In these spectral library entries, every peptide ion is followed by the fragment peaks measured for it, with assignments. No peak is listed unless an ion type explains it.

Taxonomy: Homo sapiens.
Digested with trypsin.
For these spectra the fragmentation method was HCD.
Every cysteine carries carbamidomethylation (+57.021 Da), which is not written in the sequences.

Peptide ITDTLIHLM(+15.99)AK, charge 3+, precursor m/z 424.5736
[110.072,11.4] (immonium H)
[129.103,15.4] (y(1)-H2O)
[130.087,6.8] (y(1)-NH3)
[147.113,15.8] (y(1))
[187.144,55.0] (a(2))
[189.087,23.8] (int. TD-CO)
[197.129,4.6] (b(2)-H2O)
[199.072,6.8] (int. TD-H2O)
[215.139,32.6] (b(2))
[217.082,54.3] (int. TD)
[218.150,13.7] (y(2))
[251.150,9.8] (int. IH)
[300.119,25.8] (int. TDT-H2O)
[301.186,6.4] (y(3)-CH4SO)
[308.168,15.0] (y(5) 2+)
[312.156,27.1] (b(3)-H2O)
[318.130,35.8] (int. TDT)
[330.167,15.0] (b(3))
[364.711,14.8] (y(6) 2+)
[365.182,22.5] (y(3))
[403.220,5.2] (a(4))
[413.203,22.9] (b(4)-H2O)
[414.271,12.7] (y(4)-CH4SO)
[421.254,13.0] (y(7) 2+)
[431.214,19.4] (b(4))
[439.777,10.4] (y(8)-CH4SO 2+)
[462.770,10.3] (y(8)-H2O 2+)
[471.776,37.3] (y(8) 2+)
[478.270,28.9] (y(4))
[497.292,14.1] (y(9)-CH4SO 2+)
[520.287,10.0] (y(9)-H2O 2+)
[529.290,41.1] (y(9) 2+)
[544.300,8.0] (b(5))
[547.815,27.5] (y(10)-CH4SO 2+)
[551.331,29.5] (y(5)-CH4SO)
[570.808,16.6] (y(10)-H2O 2+)
[579.814,77.6] (y(10) 2+)
[615.330,100.0] (y(5))
[664.416,28.2] (y(6)-CH4SO)
[728.413,62.9] (y(6))
[777.502,12.2] (y(7)-CH4SO)
[794.441,5.2] (b(7))
[841.497,20.6] (y(7))
[878.550,13.3] (y(8)-CH4SO)
[942.548,15.5] (y(8))
Assignment confidence: almost certain